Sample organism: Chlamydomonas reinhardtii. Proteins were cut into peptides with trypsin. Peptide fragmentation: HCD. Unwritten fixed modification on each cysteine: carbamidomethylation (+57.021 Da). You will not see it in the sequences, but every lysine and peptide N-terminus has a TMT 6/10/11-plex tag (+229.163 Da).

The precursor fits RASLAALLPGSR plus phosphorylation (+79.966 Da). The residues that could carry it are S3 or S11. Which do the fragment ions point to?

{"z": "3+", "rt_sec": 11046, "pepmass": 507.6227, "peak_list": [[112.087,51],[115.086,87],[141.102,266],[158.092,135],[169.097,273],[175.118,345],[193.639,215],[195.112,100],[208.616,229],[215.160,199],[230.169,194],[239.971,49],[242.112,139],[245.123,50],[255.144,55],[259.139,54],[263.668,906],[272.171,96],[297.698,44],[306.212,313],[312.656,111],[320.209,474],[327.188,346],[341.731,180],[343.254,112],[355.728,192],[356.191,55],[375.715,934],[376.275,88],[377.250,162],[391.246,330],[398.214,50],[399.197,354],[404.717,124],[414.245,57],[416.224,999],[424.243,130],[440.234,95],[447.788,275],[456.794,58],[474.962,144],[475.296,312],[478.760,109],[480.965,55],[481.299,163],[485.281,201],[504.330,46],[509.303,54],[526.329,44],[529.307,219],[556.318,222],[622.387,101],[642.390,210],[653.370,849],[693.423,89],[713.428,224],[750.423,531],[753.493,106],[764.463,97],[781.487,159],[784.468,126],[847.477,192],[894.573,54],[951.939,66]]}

Evidence: y_4 2+ at 208.616, y_4 at 416.224 and y_7 at 713.428. Fits S3. Does not fit S11. RAS(ph)LAALLPGSR, modified at S3.

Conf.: secure
Peak annotations: 112.087 [R-NH3 immonium], 158.092 [y_1-NH3], 175.118 [y_1], 193.639 [b_1 2+], 208.616 [y_4 2+], 230.169 [tag ion], 242.112 [internal PGS], 245.123 [y_2-NH3], 263.668 [b_3-H3PO4 2+], 312.656 [b_3 2+], 320.209 [b_4-H3PO4 2+], 355.728 [b_5-H3PO4 2+], 391.246 [b_6-H3PO4 2+], 398.214 [y_4-H2O], 399.197 [y_4-NH3], 404.717 [b_5 2+], 416.224 [y_4], 440.234 [b_6 2+], 447.788 [b_7-H3PO4 2+], 474.962 [p-H3PO4 3+], 504.330 [b_8-H3PO4 2+], 526.329 [b_3-H3PO4], 529.307 [y_5], 642.390 [y_6], 713.428 [y_7], 781.487 [b_6-H3PO4], 784.468 [y_8], 894.573 [b_7-H3PO4]